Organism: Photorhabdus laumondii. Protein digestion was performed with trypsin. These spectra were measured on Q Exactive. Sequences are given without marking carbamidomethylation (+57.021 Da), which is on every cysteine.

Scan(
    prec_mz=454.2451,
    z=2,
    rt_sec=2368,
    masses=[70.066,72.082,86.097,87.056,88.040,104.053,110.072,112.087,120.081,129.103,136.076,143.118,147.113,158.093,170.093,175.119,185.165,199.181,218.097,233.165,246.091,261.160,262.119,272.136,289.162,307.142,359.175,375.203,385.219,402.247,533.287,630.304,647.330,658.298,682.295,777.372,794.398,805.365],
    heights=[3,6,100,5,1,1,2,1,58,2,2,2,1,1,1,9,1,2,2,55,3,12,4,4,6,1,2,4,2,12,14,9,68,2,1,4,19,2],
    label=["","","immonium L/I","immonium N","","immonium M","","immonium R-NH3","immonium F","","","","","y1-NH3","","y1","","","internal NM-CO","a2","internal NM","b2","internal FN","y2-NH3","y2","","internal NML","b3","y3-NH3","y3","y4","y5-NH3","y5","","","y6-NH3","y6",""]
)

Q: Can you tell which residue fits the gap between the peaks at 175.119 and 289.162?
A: The gap equals 114.043 and corresponds to asparagine (N), which has a residue mass of 114.043.

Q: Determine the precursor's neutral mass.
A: Applying (m/z − 1.00728) × 2 yields 906.476 Da.

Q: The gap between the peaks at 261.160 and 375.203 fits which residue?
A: The gap is 114.043, which matches asparagine (N), residue mass 114.043.

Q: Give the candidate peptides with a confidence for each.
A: {"LFNMLNR": "high"}

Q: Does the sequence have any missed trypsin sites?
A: Count: 0.

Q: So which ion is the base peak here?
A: The peak at m/z 86.097 belongs to immonium L/I, i.e. the immonium ion of leucine or isoleucine.